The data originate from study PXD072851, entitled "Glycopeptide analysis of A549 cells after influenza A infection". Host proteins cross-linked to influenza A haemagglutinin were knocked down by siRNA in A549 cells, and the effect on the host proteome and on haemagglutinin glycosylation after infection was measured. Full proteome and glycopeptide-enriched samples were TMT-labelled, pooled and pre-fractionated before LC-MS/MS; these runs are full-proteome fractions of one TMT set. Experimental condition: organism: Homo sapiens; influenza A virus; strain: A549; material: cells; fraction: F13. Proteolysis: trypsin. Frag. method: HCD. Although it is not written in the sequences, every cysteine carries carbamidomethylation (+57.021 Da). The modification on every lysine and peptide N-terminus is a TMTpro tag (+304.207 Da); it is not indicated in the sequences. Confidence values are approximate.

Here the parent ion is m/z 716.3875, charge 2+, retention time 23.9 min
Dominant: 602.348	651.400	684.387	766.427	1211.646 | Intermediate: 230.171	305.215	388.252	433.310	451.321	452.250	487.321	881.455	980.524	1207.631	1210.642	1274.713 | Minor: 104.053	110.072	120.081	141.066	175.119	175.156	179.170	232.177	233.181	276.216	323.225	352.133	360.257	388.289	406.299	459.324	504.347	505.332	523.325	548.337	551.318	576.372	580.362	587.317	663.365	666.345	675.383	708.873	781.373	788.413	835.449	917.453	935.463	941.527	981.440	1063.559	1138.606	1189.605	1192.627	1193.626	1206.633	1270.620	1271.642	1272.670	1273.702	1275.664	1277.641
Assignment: M(ox)VN(deam)DAEK
Probability: 0.99
Elemental formula: C48[13C]14H104N10[15N]4O21S
Share of listed intensity explained: 56%
From protein: Endoplasmic reticulum chaperone BiP (HSPA5, P11021)
Precursor neutral mass: 1430.760 Da
Order taken from the database: none
Explained peaks: 104.053 M immonium | 305.215 whole tag | 433.310 y1-18 | 451.321 y1 | 452.250 b1 | 487.321 b2-64 | 523.325 a2 | 551.318 b2 | 580.362 y2 | 602.348 b3-64 | 651.400 y3 | 666.345 b3 | 684.387 prec-64^2 | 766.427 y4 | 781.373 b4 | 788.413 b5-64 | 881.455 y5 | 917.453 b6-64 | 980.524 y6